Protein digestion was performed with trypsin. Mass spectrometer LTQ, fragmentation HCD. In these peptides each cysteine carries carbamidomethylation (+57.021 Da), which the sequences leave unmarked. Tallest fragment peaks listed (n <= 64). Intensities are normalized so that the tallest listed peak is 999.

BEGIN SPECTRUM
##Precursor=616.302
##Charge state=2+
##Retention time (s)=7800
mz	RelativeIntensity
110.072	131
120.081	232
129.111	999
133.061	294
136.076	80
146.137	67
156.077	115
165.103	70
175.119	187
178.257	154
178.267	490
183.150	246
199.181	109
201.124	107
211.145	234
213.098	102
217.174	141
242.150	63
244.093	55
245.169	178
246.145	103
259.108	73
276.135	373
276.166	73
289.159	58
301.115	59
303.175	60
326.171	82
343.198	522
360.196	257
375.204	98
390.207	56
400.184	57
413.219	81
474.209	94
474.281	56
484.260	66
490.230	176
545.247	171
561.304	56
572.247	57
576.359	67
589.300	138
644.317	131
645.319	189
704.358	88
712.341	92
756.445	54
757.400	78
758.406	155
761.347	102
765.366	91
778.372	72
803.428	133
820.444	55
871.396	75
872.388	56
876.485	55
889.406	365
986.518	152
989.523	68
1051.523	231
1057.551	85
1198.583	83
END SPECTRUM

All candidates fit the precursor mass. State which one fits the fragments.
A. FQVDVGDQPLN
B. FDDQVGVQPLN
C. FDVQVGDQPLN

Pick A, FQVDVGDQPLN. In terms of matched b and y ions, the counts are 9 for A, 5 for B and 7 for C.

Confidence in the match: 99%
Annotation: 343.198 (y(3)) | 276.135 (b(2)) | 889.406 (b(8)) | 133.061 (y(1)) | 120.081 (immonium F) | 490.230 (b(4)) | 589.300 (b(5)) | 246.145 (y(2)) | 761.347 (b(7)) | 375.204 (b(3)) | 326.171 (y(3)-NH3) | 871.396 (b(8)-H2O) | 259.108 (b(2)-NH3) | 301.115 (internal GDQ) | 400.184 (internal VGDQ) | 561.304 (a(5)) | 872.388 (b(8)-NH3)